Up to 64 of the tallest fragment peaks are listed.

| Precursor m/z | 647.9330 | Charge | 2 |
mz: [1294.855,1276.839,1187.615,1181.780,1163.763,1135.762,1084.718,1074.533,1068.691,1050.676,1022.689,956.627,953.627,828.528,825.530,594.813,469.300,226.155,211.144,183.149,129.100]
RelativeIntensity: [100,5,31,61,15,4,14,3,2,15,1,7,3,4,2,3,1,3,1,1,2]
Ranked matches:
1) IPKKVRKEALL (confidence 99%)
Mods: none
Calculated monoisotopic mass: 1293.8496 Da
Precursor error: +1.4 ppm
Share of listed intensity explained: 81%
Backbone bonds with an ion: 6 of 10
Source protein: Dipeptidyl peptidase 9 (DPP9, Q86TI2)
Order not shown by the fragments: V5-A9
Identified fragments: 828.528 (y(7)), 956.627 (y(8)), 1084.718 (y(9)), 1181.780 (y(10)), 211.144 (b(2)), 1050.676 (b(9)), 1163.763 (b(10)), 183.149 (a(2)), 1135.762 (a(10)), 1294.855 (p), 226.155 (internal PK)

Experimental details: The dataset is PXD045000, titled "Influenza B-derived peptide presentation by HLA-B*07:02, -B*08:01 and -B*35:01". Taxonomy: Homo sapiens. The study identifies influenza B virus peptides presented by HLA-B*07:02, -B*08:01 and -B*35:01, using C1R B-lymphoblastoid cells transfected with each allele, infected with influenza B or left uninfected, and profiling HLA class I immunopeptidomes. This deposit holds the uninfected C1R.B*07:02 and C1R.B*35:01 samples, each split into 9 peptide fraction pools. The sample: strain: C1R.B*07:02; material: B-lymphoblastoid cells; genotype: transfected with HLA-B*07:02; treatment: uninfected; extract: HLA class I peptides immunopurified with W6/32 antibody; fraction: pool 5. The analysis was done without digesting the sample with a protease. Instrument: Q Exactive.